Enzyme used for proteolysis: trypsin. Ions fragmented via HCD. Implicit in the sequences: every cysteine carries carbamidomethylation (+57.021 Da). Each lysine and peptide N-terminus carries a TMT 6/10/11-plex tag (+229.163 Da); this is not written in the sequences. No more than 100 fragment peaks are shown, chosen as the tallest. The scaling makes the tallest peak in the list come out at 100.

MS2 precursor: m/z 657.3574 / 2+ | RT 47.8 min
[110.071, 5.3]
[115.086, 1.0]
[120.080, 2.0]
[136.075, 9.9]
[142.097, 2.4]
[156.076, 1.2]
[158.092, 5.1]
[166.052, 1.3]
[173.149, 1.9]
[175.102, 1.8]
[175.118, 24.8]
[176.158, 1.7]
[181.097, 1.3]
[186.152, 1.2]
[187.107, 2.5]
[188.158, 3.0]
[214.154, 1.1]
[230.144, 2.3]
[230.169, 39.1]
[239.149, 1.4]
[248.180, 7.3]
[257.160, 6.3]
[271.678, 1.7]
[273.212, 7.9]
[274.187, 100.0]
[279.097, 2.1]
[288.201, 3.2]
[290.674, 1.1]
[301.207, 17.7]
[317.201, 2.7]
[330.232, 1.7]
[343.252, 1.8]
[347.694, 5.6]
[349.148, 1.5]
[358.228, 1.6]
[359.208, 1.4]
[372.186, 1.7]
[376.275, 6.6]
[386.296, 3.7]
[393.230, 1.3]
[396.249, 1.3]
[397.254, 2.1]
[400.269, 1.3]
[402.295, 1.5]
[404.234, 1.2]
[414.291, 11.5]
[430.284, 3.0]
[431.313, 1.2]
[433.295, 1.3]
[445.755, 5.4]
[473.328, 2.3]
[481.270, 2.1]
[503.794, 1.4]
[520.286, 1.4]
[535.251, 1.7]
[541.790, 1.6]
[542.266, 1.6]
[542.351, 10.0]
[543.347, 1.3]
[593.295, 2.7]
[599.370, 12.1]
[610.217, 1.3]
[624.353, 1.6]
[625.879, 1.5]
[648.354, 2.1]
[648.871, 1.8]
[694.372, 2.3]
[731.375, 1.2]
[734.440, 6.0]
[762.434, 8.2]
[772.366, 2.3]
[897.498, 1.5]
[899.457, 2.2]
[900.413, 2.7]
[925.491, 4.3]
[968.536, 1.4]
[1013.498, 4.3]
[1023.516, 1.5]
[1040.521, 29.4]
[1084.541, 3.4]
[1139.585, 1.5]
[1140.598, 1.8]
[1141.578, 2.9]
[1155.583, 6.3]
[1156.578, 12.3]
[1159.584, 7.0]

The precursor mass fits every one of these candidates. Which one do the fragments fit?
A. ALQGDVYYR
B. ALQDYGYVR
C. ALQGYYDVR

Best fit: C

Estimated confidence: 99%
Peak labels:
136.075: Y immonium
158.092: y1-NH3
175.118: y1
230.169: intact tag
257.160: y2-NH3
273.212: a1
274.187: y2
279.097: internal YD
301.207: b1
349.148: internal QGY
372.186: y3-NH3
386.296: a2
414.291: b2
535.251: y4-NH3
542.351: b3
599.370: b4
648.354: precursor-H2O^2+
734.440: a5
762.434: b5
772.366: y6
897.498: a6
900.413: y7
925.491: b6
1013.498: y8
1040.521: b7
1139.585: b8